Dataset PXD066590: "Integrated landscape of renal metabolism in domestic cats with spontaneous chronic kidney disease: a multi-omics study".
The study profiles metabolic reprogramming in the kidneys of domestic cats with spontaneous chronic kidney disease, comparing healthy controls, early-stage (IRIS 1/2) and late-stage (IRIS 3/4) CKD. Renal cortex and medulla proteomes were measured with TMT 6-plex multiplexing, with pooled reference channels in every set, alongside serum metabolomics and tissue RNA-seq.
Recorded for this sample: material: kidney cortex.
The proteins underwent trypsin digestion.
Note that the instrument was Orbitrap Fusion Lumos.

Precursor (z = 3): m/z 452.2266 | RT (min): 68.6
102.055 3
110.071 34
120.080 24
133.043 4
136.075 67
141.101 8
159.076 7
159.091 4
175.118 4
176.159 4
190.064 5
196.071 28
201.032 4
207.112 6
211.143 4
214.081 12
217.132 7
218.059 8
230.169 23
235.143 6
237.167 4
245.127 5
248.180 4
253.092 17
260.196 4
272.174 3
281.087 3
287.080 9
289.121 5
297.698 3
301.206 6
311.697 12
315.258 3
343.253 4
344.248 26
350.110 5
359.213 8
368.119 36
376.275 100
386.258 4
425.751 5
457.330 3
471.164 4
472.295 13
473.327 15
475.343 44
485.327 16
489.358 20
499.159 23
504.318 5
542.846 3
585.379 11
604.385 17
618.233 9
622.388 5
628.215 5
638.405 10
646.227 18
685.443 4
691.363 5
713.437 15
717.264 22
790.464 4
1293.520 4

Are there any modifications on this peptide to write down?
Yes, it has a TMT 6/10/11-plex tag on K9.

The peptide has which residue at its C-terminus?
Lysine, K.

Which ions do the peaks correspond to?
y1	376.275
imm(Y)	136.075
y2	475.343
b3	368.119
imm(H)	110.071
imm(F)	120.080
intact tag	230.169
b4	499.159
b6	717.264
b5	646.227
b2	253.092
y3	638.405
a5	618.233
b3-18	350.110
b5-18	628.215
a4	471.164
y2-18	457.330

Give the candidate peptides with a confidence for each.
DHDMFAYVK[TMT6plex] [near certain]

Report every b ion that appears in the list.
b2, b3, b4, b5 and b6.